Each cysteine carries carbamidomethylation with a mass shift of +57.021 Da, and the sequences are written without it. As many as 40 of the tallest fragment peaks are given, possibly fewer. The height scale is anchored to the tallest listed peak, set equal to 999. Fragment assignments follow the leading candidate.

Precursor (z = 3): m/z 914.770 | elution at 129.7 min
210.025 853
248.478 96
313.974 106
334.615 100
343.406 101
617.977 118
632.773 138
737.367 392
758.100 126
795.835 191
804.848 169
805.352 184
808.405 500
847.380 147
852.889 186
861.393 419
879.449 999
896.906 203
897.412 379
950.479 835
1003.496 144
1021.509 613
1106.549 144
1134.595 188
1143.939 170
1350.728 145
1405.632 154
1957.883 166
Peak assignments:
ion	m/z
y7	737.367
b13-H2O++	795.835
b13++	804.848
b13++ isotope	805.352
y8	808.405
b14-NH3++	852.889
b14++	861.393
y9	879.449
b15++	896.906
b15++ isotope	897.412
y10	950.479
y11-H2O	1003.496
y11	1021.509
y12	1134.595
Candidate: EKLCYVAHDFESELAAAASSSSLEK
Confidence in the match: high
Modified residues: only the fixed ones; Species: Caenorhabditis elegans; Neutral mass: 2741.288 Da

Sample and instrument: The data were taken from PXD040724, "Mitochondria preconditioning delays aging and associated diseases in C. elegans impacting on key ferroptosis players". Organism of origin: Caenorhabditis elegans. Experimental condition: material: whole worms; extract: tryptic digest of worm lysate. Enzymatic digestion was performed using trypsin. These spectra were measured on Q Exactive.